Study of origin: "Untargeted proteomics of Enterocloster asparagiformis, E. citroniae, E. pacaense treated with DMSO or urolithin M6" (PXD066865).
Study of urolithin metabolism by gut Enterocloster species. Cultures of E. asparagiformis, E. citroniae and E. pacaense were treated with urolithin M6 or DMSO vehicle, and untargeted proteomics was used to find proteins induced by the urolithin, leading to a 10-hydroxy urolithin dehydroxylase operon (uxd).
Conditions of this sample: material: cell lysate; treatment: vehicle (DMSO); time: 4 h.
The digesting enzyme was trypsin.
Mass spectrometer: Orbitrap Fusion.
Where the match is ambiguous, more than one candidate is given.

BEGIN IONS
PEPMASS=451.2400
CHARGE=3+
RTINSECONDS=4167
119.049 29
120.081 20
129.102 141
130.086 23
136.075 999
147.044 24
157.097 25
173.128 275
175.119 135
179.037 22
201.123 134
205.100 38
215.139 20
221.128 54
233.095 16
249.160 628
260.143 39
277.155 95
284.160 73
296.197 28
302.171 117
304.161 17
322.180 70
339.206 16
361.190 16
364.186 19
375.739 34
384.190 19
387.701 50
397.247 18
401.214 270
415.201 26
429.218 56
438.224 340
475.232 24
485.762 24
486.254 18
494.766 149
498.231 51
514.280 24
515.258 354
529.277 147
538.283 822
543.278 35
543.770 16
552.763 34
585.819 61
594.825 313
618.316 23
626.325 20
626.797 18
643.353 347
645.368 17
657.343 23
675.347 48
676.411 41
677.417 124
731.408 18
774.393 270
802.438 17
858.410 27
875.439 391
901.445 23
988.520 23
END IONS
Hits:
1) YLSLTMKNPER 99%
Chemical formula: C59H98N16O18S
Mass error: +1.2 ppm
Matched intensity: 88%
Backbone bonds with an ion: 10 of 10
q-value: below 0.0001
Protein's organism: Enterocloster citroniae
Order taken from the database: none
Peaks accounted for:
* 175.119 = y1+
* 304.161 = y2+
* 401.214 = y3+
* 515.258 = y4+
* 643.353 = y5+
* 322.180 = y5++
* 774.393 = y6+
* 387.701 = y6++
* 875.439 = y7+
* 438.224 = y7++
* 988.520 = y8+
* 494.766 = y8++
* 538.283 = y9++
* 594.825 = y10++
* 277.155 = b2+
* 364.186 = b3+
* 384.190 = y3-NH3+
* 498.231 = y4-NH3+
* 626.325 = y5-NH3+
* 858.410 = y7-NH3+
* 429.218 = y7-H2O++
* 485.762 = y8-H2O++
* 486.254 = y8-NH3++
* 529.277 = y9-H2O++
* 585.819 = y10-H2O++
* 249.160 = a2+
* 173.128 = int. LS-CO
* 201.123 = int. LS
* 205.100 = int. TM-CO
* 215.139 = int. LT
* 233.095 = int. TM
* 260.143 = int. MK
* 284.160 = int. SLT-H2O
* 302.171 = int. SLT
* 361.190 = int. TMK
* 475.232 = int. TMKN
* 136.075 = Y immonium